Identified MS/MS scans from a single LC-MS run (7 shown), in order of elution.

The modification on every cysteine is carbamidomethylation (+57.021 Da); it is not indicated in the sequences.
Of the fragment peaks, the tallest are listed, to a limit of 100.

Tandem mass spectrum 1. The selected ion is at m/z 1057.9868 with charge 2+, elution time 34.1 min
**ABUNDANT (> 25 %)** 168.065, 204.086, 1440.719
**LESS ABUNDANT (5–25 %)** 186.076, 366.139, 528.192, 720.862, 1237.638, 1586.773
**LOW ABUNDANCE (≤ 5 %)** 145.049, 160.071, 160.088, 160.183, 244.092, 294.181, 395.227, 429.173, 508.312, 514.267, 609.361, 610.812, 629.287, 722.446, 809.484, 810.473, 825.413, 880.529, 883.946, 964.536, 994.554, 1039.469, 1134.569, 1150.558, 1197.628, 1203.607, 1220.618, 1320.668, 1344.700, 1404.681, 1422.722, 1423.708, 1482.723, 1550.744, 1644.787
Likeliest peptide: NEN(HexNAc2Hex2Fuc1)ASLTITFK as its M+1 isotope 90%
Peak labels: 168.065: oxonium HexNAc-2H2O, 186.076: oxonium HexNAc-H2O, 204.086: oxonium HexNAc, 244.092: b2, 294.181: y2, 366.139: oxonium HexHexNAc, 395.227: y3, 429.173: b4, 508.312: y4, 528.192: oxonium Hex2HexNAc, 609.361: y5, 629.287: b6, 720.862: Y1^2+, 722.446: y6, 809.484: y7, 825.413: b8-18, 994.554: y9, 1237.638: Y0, 1440.719: Y1, 1586.773: Y1+Fuc

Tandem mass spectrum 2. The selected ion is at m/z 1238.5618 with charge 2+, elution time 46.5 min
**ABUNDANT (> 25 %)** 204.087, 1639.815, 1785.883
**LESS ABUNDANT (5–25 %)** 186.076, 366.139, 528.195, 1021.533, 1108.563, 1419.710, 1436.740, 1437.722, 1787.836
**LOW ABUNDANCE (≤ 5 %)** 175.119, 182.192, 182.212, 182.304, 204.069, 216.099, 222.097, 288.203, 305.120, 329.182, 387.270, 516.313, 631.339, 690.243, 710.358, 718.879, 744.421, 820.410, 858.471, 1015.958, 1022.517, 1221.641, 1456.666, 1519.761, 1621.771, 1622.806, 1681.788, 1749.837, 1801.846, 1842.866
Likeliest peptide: TN(HexNAc2Hex3Fuc1)ISYNLDEVIR as its M+1 isotope 90%
Peak labels: 175.119: y1, 186.076: oxonium HexNAc-H2O, 204.087: oxonium HexNAc, 216.099: b2, 288.203: y2, 329.182: b3, 366.139: oxonium HexHexNAc, 387.270: y3, 516.313: y4, 528.195: oxonium Hex2HexNAc, 631.339: y5, 718.879: Y0^2+, 744.421: y6, 820.410: Y1^2+, 858.471: y7, 1021.533: y8, 1108.563: y9, 1221.641: y10, 1436.740: Y0, 1639.815: Y1, 1785.883: Y1+Fuc

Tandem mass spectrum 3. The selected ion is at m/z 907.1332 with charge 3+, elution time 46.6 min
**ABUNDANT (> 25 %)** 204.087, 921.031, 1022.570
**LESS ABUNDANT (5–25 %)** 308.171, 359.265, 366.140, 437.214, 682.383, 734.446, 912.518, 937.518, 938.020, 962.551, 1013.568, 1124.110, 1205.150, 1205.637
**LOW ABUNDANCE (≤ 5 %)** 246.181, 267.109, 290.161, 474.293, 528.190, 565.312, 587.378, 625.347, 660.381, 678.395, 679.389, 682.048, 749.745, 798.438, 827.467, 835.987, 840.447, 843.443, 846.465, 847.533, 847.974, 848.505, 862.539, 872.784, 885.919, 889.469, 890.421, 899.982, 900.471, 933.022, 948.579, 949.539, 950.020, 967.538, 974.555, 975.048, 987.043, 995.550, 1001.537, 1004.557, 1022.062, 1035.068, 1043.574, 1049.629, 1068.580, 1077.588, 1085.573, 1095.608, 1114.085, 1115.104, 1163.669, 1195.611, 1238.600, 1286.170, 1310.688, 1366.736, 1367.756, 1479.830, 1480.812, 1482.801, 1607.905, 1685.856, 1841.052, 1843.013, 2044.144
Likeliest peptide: AVHEKLN(HexNAc2Hex2Fuc1)TTIFLDLVK as its M+2 isotope 90%
Peak labels: 204.087: oxonium HexNAc, 246.181: y2, 267.109: int. HE, 290.161: b3-18, 308.171: b3, 359.265: y3, 366.140: oxonium HexHexNAc, 437.214: b4, 474.293: y4, 528.190: oxonium Hex2HexNAc, 565.312: b5, 587.378: y5, 660.381: b6-18, 678.395: b6, 682.048: Y1^3+, 682.383: Y1^3+ M+1, 734.446: y6, 749.745: Y2^3+, 798.438: b14^2+, 827.467: y14-17^2+, 835.987: y14^2+, 847.533: y7, 847.974: b15^2+, 921.031: Y0^2+, 948.579: y8, 1022.570: Y1^2+, 1049.629: y9, 1095.608: Y1+Fuc^2+, 1124.110: Y2^2+, 1163.669: y10, 1205.150: Y3^2+, 1286.170: Y4^2+, 1367.756: b12, 1482.801: b13, 1841.052: Y0, 2044.144: Y1

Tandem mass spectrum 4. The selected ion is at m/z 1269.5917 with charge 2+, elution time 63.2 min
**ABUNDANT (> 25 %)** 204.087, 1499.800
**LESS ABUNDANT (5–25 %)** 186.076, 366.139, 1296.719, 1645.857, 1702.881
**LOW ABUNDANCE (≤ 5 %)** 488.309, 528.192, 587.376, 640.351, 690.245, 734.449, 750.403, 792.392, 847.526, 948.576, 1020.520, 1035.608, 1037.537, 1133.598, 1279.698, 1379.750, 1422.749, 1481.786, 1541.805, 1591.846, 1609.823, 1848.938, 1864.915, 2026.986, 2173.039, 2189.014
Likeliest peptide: FN(HexNAc3Hex3Fuc1)STLFVDIIK 90%
Peak labels: 186.076: oxonium HexNAc-H2O, 204.087: oxonium HexNAc, 366.139: oxonium HexHexNAc, 488.309: y4, 528.192: oxonium Hex2HexNAc, 587.376: y5, 734.449: y6, 750.403: Y1^2+, 792.392: b7-17, 847.526: y7, 948.576: y8, 1035.608: y9, 1037.537: b9, 1133.598: b10-17, 1296.719: Y0, 1499.800: Y1, 1645.857: Y1+Fuc, 1702.881: Y2, 1848.938: Y2+Fuc, 1864.915: Y3, 2026.986: Y4, 2189.014: Y5

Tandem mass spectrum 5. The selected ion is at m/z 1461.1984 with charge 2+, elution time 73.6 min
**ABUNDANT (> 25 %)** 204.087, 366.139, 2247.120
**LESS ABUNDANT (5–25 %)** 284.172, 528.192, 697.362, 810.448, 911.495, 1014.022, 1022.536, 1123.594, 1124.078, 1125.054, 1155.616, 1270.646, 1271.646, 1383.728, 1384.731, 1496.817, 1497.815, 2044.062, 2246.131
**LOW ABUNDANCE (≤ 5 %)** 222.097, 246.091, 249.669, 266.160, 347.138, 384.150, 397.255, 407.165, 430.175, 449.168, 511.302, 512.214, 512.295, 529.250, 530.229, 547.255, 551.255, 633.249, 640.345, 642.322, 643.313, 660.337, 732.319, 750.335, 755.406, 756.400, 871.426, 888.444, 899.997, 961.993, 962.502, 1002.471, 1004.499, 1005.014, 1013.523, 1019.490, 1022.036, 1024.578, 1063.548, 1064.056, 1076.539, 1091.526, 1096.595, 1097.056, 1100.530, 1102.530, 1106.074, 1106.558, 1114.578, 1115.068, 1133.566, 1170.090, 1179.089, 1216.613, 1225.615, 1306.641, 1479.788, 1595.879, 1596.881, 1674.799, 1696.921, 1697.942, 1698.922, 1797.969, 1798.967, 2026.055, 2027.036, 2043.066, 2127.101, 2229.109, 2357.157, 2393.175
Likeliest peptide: MNTTVLLDMITLGENIHK plus an N-glycan near 876 Da; its composition is open, taking the precursor as the M+2 isotope peak 90%
Peak labels: 204.087: oxonium HexNAc, 246.091: b2, 266.160: y2-18, 284.172: y2, 347.138: b3, 366.139: oxonium HexHexNAc, 397.255: y3, 430.175: b4-18, 511.302: y4, 528.192: oxonium Hex2HexNAc, 529.250: b5-18, 530.229: b5-17, 547.255: b5, 640.345: y5, 642.322: b6-18, 643.313: b6-17, 660.337: b6, 697.362: y6, 755.406: b7-18, 756.400: b7-17, 810.448: y7, 871.426: b8-17, 888.444: b8, 911.495: y8, 1002.471: b9-17, 1019.490: b9, 1022.036: Y0^2+, 1024.578: y9, 1155.616: y10, 1270.646: y11, 1271.646: y11 M+1, 1383.728: y12, 1384.731: y12 M+1, 1479.788: y13-17, 1496.817: y13, 1497.815: y13 M+1, 1595.879: y14, 1596.881: y14 M+1, 1696.921: y15, 1797.969: y16, 2043.066: Y0, 2246.131: Y1

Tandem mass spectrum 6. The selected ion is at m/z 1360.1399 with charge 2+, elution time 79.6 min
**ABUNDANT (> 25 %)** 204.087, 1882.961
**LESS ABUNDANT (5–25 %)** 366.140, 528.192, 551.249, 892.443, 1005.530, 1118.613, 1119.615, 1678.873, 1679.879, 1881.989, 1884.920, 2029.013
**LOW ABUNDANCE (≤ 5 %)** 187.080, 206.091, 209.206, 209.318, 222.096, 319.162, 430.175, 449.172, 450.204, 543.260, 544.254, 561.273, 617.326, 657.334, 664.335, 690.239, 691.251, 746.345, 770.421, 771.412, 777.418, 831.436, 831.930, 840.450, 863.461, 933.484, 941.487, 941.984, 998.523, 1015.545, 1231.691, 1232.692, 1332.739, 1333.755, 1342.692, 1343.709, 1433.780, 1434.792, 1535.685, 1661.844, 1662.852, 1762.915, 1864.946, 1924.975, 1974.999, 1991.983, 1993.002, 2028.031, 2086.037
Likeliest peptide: MN(HexNAc2Hex3Fuc1)TTILLDIITMGDK as its M+2 isotope 90%
Peak labels: 204.087: oxonium HexNAc, 319.162: y3, 366.140: oxonium HexHexNAc, 430.175: b4-18, 450.204: y4, 528.192: oxonium Hex2HexNAc, 543.260: b5-18, 551.249: y5, 561.273: b5, 657.334: b6-17, 664.335: y6, 770.421: b7-17, 777.418: y7, 892.443: y8, 941.487: Y1^2+, 941.984: Y1^2+ M+1, 998.523: b9-17, 1005.530: y9, 1015.545: b9, 1118.613: y10, 1119.615: y10 M+1, 1231.691: y11, 1232.692: y11 M+1, 1332.739: y12, 1342.692: b12-18, 1343.709: b12-17, 1433.780: y13, 1434.792: y13 M+1, 1678.873: Y0, 1679.879: Y0 M+1, 2028.031: Y1+Fuc

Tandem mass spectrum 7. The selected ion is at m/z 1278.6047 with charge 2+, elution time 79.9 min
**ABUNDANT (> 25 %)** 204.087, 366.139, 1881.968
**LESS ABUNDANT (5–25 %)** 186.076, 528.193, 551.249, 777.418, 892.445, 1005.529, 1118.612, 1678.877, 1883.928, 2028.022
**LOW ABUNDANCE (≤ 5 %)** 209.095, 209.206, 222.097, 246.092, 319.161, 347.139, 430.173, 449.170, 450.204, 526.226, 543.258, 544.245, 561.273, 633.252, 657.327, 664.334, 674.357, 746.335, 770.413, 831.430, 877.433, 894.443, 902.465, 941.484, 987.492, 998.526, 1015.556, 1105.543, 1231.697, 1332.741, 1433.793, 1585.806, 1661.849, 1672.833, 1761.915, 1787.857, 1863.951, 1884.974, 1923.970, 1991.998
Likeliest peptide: MN(HexNAc2Hex2Fuc1)TTILLDIITMGDK as its M+1 isotope 90%
Peak labels: 186.076: oxonium HexNAc-H2O, 204.087: oxonium HexNAc, 246.092: b2, 319.161: y3, 347.139: b3, 366.139: oxonium HexHexNAc, 430.173: b4-18, 450.204: y4, 528.193: oxonium Hex2HexNAc, 543.258: b5-18, 544.245: b5-17, 551.249: y5, 561.273: b5, 657.327: b6-17, 664.334: y6, 674.357: b6, 770.413: b7-17, 777.418: y7, 892.445: y8, 902.465: b8, 941.484: Y1^2+, 998.526: b9-17, 1005.529: y9, 1015.556: b9, 1118.612: y10, 1231.697: y11, 1332.741: y12, 1433.793: y13, 1678.877: Y0, 1881.968: Y1, 2028.022: Y1+Fuc

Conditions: Taxon: Psylliodes chrysocephalus. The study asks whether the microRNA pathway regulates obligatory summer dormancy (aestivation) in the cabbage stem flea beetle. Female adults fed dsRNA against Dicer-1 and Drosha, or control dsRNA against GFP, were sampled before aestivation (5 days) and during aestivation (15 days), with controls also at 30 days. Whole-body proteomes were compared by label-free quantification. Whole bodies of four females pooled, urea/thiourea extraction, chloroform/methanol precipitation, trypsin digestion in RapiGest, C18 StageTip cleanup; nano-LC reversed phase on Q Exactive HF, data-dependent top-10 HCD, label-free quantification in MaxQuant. The peptides come from proteins digested with trypsin. The fragmentation method was HCD.